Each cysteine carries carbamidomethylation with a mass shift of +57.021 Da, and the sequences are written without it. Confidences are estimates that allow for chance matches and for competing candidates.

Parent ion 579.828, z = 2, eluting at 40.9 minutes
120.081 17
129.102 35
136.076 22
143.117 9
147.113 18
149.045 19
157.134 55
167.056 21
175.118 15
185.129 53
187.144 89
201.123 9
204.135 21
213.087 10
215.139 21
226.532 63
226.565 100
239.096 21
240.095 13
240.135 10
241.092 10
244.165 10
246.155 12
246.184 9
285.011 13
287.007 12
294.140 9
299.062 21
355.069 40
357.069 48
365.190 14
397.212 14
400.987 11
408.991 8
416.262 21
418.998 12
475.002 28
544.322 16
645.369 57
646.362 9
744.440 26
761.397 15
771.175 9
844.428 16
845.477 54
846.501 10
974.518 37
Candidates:
  ALETVTQGLAR 99%
Elemental formula: C49H87N15O17
Monoisotopic mass: 1157.6404 Da
Cleavages seen: 8 of 10
Measured neutral mass: 1157.641 Da
Peak labels:
120.081 17 ?
129.102 35 ?
136.076 22 ?
143.117 9 ?
147.113 18 ?
149.045 19 ?
157.134 55 a2
167.056 21 ?
175.118 15 y1
185.129 53 b2
187.144 89 ?
201.123 9 ?
204.135 21 ?
213.087 10 ?
215.139 21 ?
226.532 63 ?
226.565 100 ?
239.096 21 ?
240.095 13 ?
240.135 10 ?
241.092 10 ?
244.165 10 ?
246.155 12 y2
246.184 9 ?
285.011 13 ?
287.007 12 ?
294.140 9 ?
299.062 21 ?
355.069 40 ?
357.069 48 ?
365.190 14 ?
397.212 14 b4-H2O
400.987 11 ?
408.991 8 ?
416.262 21 y4
418.998 12 ?
475.002 28 ?
544.322 16 y5
645.369 57 y6
646.362 9 ?
744.440 26 y7
761.397 15 ?
771.175 9 ?
844.428 16 ?
845.477 54 y8
846.501 10 ?
974.518 37 y9

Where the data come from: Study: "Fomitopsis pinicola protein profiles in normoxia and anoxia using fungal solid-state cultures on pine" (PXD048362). organism=Fomitopsis pinicola. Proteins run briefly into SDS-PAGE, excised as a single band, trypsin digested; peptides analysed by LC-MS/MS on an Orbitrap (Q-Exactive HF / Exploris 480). Cleaved with trypsin. Instrument | Orbitrap Exploris 480.